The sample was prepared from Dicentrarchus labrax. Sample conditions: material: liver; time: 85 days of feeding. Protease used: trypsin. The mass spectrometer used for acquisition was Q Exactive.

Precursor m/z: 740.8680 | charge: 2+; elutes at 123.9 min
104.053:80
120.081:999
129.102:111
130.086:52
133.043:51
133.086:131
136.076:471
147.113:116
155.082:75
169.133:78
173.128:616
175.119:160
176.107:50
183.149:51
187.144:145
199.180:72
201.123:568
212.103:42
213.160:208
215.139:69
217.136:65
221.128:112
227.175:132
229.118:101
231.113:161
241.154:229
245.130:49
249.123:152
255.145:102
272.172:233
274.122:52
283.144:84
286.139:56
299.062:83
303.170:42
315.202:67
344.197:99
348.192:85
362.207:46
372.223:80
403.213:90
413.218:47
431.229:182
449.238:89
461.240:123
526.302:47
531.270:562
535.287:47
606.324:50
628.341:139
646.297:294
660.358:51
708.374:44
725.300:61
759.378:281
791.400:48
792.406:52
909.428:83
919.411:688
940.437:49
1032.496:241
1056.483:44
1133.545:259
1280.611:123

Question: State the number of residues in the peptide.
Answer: 13 residues long.

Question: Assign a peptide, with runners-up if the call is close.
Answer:
1. SIFTLC(cam)LDGAMPR, 0.99

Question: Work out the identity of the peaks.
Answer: 104.053 immonium M; 120.081 immonium F; 133.043 immonium C(cam); 173.128 a2; 175.119 y1; 187.144 internal TL-CO; 201.123 b2; 215.139 internal TL; 221.128 internal FT-CO; 229.118 internal LD; 231.113 internal FT-H2O; 249.123 internal FT; 255.145 y2-NH3; 272.172 y2; 274.122 internal LC(cam); 286.139 internal LDG; 344.197 internal IFT-H2O; 348.192 b3; 362.207 internal IFT; 403.213 y3; 431.229 b4-H2O; 449.238 b4; 531.270 y5; 646.297 y6; 759.378 y7; 919.411 y8; 1032.496 y9; 1133.545 y10; 1280.611 y11

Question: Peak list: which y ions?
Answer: y1, y2, y3, y5, y6, y7, y8, y9, y10 and y11.